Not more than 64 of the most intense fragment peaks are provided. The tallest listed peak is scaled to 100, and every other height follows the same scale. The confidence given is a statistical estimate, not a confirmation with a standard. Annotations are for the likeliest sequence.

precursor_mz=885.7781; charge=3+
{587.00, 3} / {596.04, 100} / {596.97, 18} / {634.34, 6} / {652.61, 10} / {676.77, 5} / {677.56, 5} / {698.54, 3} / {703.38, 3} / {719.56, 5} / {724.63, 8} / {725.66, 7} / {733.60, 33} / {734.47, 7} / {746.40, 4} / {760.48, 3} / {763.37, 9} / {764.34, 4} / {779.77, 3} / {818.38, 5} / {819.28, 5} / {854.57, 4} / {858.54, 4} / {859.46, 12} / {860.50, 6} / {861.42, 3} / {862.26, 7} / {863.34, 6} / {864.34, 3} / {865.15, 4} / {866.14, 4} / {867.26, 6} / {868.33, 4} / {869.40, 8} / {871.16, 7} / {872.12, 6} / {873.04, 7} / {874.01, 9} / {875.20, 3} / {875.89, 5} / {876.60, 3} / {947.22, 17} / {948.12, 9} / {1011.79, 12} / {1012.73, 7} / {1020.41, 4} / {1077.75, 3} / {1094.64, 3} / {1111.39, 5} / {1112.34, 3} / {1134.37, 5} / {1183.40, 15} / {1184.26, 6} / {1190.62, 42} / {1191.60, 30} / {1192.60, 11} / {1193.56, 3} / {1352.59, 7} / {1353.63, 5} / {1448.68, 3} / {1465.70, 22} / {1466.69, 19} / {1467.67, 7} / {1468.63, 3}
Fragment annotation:
y7: 760.48
y11: 1190.62
y11++: 596.04
y12++ +I: 652.61
y18++: 947.22
y19++ +E: 1011.79
b6: 634.34
b7 +E: 763.37
b8 +L: 876.60
b10 +GS: 1020.41
b13 +GQF: 1352.59
b14 +I: 1465.70
b14++: 733.60
b22++: 1183.40
b8-NH3: 859.46
b7 M+1: 764.34
b8-NH3 M+1: 860.50
y11 M+1: 1191.60
b13 M+1: 1353.63
b14 M+1: 1466.69
Candidates:
1) GDNFSLELGSGQFIPGFEEQLVGSK, probability 0.90
PTMs: none
Elemental formula: C119H179N29O40
Precursor error: +9.8 ppm
Matched intensity: 60%
Backbone bonds with an ion: 8 of 24

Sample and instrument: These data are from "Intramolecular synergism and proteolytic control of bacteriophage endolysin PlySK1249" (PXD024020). Species in the dataset: Streptococcus agalactiae FSL S3-026 and Streptococcus dysgalactiae subsp. equisimilis SK1249. The digest was prepared with trypsin. Fragment tolerance: 0.5 m/z.